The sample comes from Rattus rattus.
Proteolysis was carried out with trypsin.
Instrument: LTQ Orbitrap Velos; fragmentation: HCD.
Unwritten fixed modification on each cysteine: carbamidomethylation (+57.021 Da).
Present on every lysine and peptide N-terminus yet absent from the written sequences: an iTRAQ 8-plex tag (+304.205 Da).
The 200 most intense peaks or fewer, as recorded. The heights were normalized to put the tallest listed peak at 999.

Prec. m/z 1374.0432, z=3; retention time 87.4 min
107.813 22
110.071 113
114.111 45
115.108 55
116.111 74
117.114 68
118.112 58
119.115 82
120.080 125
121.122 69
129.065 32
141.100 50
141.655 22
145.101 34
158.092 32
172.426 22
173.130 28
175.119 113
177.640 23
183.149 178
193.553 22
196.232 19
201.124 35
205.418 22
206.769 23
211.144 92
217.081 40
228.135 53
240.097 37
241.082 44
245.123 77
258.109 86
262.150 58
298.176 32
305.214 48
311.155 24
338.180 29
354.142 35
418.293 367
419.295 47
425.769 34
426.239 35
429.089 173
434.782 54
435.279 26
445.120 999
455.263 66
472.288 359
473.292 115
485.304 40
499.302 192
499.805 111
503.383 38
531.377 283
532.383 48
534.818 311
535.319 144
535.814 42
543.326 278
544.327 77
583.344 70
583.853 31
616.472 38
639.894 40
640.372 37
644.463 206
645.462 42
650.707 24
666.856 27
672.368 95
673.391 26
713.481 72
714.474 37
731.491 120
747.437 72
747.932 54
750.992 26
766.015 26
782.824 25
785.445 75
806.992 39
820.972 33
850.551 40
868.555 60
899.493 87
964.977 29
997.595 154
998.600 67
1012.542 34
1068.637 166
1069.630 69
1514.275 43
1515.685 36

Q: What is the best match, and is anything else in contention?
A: LLISHEAPLTGGFASEISSTVQEECFLNLEAPISR, probability 0.99

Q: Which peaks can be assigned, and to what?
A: 418.29 -> b(1), 472.29 -> y(4), 534.82 -> b(7)^2, 531.38 -> b(2), 543.33 -> y(5), 644.46 -> b(3), 499.30 -> b(6)^2, 183.15 -> internal PL-CO, 1068.64 -> b(7), 997.60 -> b(6), 535.32 -> b(7)^2 iso1, 731.49 -> b(4), 473.29 -> y(4) iso1, 110.07 -> imm. H, 175.12 -> y(1), 499.81 -> b(6)^2 iso1, 672.37 -> y(6), 211.14 -> internal PL, 899.49 -> y(8), 258.11 -> internal QE, 119.12 -> tag reporter, 245.12 -> y(2)-NH3, 544.33 -> y(5) iso1, 785.45 -> y(7), 116.11 -> tag reporter, 747.44 -> b(12)^2, 713.48 -> b(4)-H2O, 583.34 -> b(8)^2, 121.12 -> tag reporter, 1069.63 -> b(7) iso1, 117.11 -> tag reporter, 998.60 -> b(6) iso1, 455.26 -> y(4)-NH3, 868.56 -> b(5), 262.15 -> y(2), 118.11 -> tag reporter, 115.11 -> tag reporter, 747.93 -> b(12)^2 iso1, 434.78 -> b(5)^2, 228.14 -> y(4)-NH3^2, 532.38 -> b(2) iso1, 305.21 -> tag ion, 419.30 -> b(1) iso1, 114.11 -> tag reporter, 535.81 -> b(7)^2 iso2, 645.46 -> b(3) iso1, 639.89 -> b(9)^2, 217.08 -> internal SE, 850.55 -> b(5)-H2O, 616.47 -> a(3), 503.38 -> a(2), 240.10 -> internal QE-H2O, 714.47 -> b(4)-H2O iso1, 426.24 -> internal PLTGG, 354.14 -> internal SHE, 201.12 -> internal IS, 425.77 -> b(5)-H2O^2, 820.97 -> b(13)^2, 158.09 -> y(1)-NH3, 298.18 -> internal PIS, 583.85 -> b(8)^2 iso1, 338.18 -> internal ISH, 173.13 -> internal IS-CO, 435.28 -> b(5)^2 iso1